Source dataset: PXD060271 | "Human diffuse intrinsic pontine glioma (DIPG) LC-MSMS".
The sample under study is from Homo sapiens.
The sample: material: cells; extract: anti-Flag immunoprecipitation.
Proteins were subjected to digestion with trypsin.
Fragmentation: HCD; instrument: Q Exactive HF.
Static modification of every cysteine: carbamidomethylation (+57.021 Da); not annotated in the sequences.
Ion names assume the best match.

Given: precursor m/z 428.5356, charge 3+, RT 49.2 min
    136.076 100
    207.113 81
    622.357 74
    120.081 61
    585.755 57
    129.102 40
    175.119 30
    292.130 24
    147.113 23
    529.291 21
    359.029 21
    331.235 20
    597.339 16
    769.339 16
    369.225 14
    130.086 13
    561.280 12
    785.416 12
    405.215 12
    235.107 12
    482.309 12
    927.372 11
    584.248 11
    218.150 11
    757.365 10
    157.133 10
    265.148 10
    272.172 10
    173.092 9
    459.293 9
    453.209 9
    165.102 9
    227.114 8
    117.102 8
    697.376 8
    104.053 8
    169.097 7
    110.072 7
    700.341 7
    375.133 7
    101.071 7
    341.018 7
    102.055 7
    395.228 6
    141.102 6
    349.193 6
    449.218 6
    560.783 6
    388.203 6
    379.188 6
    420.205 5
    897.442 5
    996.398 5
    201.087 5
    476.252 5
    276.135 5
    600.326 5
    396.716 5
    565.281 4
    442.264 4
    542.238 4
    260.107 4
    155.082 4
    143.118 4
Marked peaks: immonium M = 104.053, immonium Y = 136.076, y1 = 175.119, y3 = 453.209, y8²⁺ = 542.238, y4 = 584.248, y9²⁺ = 585.755, b6 = 700.341, y7 = 927.372
Peptide: ISRPMDMYDR
Assignment confidence: 99%
Runners-up: -
Modified residues: none; Calculated mass: 1282.5798 Da; Matched intensity: 25%; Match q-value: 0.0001; Protein match: YLP motif-containing protein 1 (YLPM1, P49750); Residues: 1293-1302; Species: Homo sapiens; Precursor neutral mass: 1282.585 Da; Residues the ladder does not order: P4-D6, Y8-D9